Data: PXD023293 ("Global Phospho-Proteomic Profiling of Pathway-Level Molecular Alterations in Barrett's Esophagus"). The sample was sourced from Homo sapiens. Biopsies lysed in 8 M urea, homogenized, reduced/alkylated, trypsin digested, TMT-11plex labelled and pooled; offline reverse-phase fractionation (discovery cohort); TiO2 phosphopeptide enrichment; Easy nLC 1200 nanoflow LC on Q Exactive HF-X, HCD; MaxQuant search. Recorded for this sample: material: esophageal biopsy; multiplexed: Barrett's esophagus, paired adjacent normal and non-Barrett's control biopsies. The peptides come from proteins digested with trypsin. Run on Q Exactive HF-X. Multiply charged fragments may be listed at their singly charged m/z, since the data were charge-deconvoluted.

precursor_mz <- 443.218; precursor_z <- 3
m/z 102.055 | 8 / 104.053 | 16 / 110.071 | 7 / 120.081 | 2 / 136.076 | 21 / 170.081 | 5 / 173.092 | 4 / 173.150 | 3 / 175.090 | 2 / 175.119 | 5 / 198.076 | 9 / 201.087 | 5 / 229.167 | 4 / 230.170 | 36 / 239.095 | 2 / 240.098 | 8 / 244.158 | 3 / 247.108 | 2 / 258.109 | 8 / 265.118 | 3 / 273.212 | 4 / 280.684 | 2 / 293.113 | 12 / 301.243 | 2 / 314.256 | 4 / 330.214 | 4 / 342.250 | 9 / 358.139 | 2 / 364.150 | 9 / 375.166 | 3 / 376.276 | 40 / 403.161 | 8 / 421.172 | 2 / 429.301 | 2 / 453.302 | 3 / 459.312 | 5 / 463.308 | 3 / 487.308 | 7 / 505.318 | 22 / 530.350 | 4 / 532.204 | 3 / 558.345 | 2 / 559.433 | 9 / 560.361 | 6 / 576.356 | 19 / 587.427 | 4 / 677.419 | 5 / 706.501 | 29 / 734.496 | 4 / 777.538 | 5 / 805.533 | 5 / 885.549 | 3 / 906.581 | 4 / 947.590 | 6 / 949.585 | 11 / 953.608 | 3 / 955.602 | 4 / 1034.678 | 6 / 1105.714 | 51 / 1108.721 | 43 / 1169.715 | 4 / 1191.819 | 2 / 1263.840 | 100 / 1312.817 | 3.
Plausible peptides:
  EQYEAMAEK[+229.1629]	confident
Modifications: a TMT 6/10/11-plex tag on K9 | Chemical formula: C54[13C]4H91N12[15N]O20S | Share of listed intensity explained: 33% | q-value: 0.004 | Protein match: Keratin, type I cytoskeletal 15 (KRT15, P19012) | Residues: 280-288 | Observed mass: 1326.632 Da | Residues the ladder does not order: E1-Q2, E4-M6
Assigned peaks: 376.276 = y1; 505.318 = y2; 576.356 = y3; 258.109 = b2; 421.172 = b3; 487.308 = y2-H2O; 244.158 = y2-H2O(2+); 558.345 = y3-H2O; 240.098 = b2-H2O; 403.161 = b3-H2O; 532.204 = b4-H2O; 102.055 = a1; 364.150 = internal YEA; 104.053 = Imm-M; 136.076 = Imm-Y; 230.170 = cleaved tag